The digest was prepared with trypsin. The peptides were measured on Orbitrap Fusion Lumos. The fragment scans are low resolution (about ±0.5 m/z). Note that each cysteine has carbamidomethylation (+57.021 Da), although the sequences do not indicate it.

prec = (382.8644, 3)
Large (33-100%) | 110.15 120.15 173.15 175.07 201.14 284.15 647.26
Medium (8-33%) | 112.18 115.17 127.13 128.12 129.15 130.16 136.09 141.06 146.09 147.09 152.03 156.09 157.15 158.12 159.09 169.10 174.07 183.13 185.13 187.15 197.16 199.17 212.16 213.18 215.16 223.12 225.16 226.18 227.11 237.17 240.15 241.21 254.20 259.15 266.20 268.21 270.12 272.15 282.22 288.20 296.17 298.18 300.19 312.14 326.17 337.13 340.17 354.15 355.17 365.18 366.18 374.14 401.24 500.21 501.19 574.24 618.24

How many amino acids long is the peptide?
Residues: 10.

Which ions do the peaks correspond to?
147.09	y1
284.15	y2
201.14	b2
272.15	b3
173.15	a2
500.21	y4 or b5
647.26	y5 or b6
110.15	immonium H
120.15	immonium F

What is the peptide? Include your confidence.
{"SLADIFSEHK": 0.98}